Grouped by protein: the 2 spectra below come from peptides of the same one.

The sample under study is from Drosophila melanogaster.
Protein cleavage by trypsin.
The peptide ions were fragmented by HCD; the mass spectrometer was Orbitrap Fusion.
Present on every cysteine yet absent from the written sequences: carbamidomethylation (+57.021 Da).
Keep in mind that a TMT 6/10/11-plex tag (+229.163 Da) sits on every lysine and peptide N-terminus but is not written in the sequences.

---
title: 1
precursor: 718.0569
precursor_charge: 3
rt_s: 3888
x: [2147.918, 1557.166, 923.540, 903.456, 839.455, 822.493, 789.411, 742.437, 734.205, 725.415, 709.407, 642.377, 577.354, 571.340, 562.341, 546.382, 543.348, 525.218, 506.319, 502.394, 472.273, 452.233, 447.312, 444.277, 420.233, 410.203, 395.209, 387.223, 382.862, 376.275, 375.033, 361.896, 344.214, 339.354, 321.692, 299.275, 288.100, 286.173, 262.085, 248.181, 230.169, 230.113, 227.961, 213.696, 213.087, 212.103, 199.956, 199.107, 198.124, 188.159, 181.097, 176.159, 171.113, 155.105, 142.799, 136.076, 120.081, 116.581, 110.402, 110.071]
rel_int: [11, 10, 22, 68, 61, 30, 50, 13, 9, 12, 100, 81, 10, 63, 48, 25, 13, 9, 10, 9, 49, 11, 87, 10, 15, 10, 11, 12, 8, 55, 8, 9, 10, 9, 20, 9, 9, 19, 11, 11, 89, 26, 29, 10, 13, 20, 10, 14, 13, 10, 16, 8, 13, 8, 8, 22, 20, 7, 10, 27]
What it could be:
1. NQVAM(ox)NPTQTIFDAK | secure
Interpreted peaks: 709.41 y(4), 230.17 cleaved tag, 447.31 y(2), 642.38 b(4), 903.46 b(6), 571.34 b(3), 839.46 b(6)-CH4SO, 376.28 y(1), 789.41 b(5), 472.27 b(2), 562.34 y(3), 822.49 y(5), 230.11 TQ internal, 923.54 y(6), 212.10 NP internal, 120.08 Imm-F, 181.10 PT-H2O internal, 199.11 PT internal, 171.11 VA internal, 543.35 a(3), 725.42 b(5)-CH4SO, 262.09 M(ox)N internal, 344.21 b(1), 444.28 a(2)

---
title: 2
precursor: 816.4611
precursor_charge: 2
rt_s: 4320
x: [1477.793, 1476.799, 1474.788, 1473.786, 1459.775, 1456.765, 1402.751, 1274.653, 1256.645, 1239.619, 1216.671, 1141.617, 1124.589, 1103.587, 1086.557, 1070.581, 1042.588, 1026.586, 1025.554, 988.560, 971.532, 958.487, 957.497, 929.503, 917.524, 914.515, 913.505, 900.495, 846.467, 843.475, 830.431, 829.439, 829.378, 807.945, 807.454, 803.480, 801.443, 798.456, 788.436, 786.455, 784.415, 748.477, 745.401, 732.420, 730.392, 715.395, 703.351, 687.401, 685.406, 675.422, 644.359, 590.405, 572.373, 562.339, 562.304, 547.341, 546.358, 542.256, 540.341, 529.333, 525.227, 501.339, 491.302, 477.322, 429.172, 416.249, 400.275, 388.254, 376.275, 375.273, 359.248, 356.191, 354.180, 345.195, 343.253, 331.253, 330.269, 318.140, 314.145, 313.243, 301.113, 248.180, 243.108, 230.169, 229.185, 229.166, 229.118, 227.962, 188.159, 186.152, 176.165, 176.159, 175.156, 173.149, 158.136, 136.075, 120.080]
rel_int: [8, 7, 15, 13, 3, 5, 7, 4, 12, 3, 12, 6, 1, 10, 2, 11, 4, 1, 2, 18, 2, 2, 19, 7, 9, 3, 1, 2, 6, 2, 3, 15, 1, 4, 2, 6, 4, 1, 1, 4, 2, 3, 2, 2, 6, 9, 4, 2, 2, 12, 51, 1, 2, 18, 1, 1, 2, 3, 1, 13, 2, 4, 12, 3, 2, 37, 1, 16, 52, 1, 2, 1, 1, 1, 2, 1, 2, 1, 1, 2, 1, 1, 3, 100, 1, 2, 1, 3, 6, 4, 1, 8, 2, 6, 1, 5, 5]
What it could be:
1. WLDANQLADK | secure
Interpreted peaks: 230.17 cleaved tag, 376.28 y(1), 644.36 b(3), 416.25 b(1), 957.50 b(6), 988.56 y(7), 562.34 y(3), 388.25 a(1), 829.44 b(5), 529.33 b(2), 491.30 y(2), 675.42 y(4), 1256.65 b(9), 1216.67 y(9), 1070.58 b(7), 1103.59 y(8), 917.52 y(6), 715.40 b(4), 929.50 a(6), 803.48 y(5), 1141.62 b(8), 786.46 y(5)-NH3, 501.34 a(2), 1042.59 a(7), 807.95 precursor-NH3++, 801.44 a(5), 243.11 NQ internal, 1239.62 b(9)-NH3, 429.17 DANQ internal, 807.45 precursor-H2O++, 359.25 y(1)-NH3, 971.53 y(7)-NH3, 1086.56 y(8)-NH3, 687.40 a(4), 900.50 y(6)-NH3, 301.11 DAN internal, 356.19 NQL internal, 314.15 ANQ internal, 229.12 LD internal, 1124.59 b(8)-NH3

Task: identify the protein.
Heat shock 70 kDa protein cognate 4 (Hsc70-4, P11147).

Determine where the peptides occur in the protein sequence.
NQVAMNPTQTIFDAK (57-71), WLDANQLADK (580-589).

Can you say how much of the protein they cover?
Coverage 4% (25/651 residues).